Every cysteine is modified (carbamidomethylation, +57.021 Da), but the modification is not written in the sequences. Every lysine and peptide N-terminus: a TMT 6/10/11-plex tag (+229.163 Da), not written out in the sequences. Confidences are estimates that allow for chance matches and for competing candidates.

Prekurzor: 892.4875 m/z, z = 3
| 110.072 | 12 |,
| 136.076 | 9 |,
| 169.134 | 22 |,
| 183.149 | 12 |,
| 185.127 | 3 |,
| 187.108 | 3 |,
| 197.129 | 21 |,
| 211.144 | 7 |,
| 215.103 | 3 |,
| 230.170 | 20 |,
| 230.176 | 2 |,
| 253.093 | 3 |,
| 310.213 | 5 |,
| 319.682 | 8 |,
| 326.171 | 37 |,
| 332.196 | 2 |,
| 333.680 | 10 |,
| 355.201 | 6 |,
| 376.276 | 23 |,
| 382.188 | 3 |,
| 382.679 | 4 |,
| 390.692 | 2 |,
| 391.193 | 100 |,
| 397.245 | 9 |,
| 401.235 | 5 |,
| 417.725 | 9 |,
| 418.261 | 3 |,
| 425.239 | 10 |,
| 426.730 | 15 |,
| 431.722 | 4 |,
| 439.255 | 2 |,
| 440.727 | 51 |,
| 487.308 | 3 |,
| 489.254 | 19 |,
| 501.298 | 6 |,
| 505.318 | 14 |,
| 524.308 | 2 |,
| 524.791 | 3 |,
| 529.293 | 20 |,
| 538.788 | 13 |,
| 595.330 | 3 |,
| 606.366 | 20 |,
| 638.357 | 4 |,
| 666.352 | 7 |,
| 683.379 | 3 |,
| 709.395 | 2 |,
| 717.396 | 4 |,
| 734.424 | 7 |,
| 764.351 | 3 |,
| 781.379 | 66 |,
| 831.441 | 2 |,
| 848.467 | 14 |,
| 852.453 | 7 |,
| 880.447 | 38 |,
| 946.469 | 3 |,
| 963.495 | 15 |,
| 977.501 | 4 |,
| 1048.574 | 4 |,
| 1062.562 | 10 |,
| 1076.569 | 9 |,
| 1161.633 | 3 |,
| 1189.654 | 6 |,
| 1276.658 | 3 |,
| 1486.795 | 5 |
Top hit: GNQHDVPVIPLDVVDNQTEK
Probability: 99%
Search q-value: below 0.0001
From protein: Caspase-6 (CASP6, P55212)
Position in protein: 165-184
Taxon: Homo sapiens
Neutral mass: 2674.441 Da
Order not fixed by the main ion series: G1-N2, P10-L11
Peak annotations: 110.072 (immonium H) | 169.134 (int VP-CO) | 183.149 (int IP-CO) | 187.108 (int DV-CO) | 197.129 (int VP) | 211.144 (int IP) | 215.103 (int DV) | 230.170 (tag ion) | 253.093 (int HD) | 310.213 (int PVI) | 326.171 (int PLD) | 333.680 (b4²⁺) | 376.276 (y1) | 382.188 (b5-H2O²⁺) | 382.679 (b5-NH3²⁺) | 391.193 (b5²⁺) | 401.235 (b2) | 425.239 (int PLDV) | 431.722 (b6-H2O²⁺) | 439.255 (int IPLD) | 440.727 (b6²⁺) | 487.308 (y2-H2O) | 489.254 (b7²⁺) | 501.298 (a3) | 505.318 (y2) | 524.308 (int PLDVV) | 529.293 (b3) | 538.788 (b8²⁺) | 595.330 (b9²⁺) | 606.366 (y3) | 638.357 (a4) | 666.352 (b4) | 717.396 (y4-NH3) | 734.424 (y4) | 764.351 (b5-NH3) | 781.379 (b5) | 831.441 (y5-NH3) | 848.467 (y5) | 852.453 (a6) | 880.447 (b6) | 946.469 (y6-NH3) | 963.495 (y6) | 977.501 (b7) | 1048.574 (a8) | 1062.562 (y7) | 1076.569 (b8) | 1161.633 (y8) | 1189.654 (b9) | 1276.658 (y9) | 1486.795 (y11)

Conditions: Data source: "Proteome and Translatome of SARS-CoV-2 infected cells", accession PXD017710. Biological source: Homo sapiens. The sample: run type: fraction series; material: cells; fraction: 3. Protein digestion was performed with trypsin. Data were collected with HCD fragmentation on Q Exactive HF.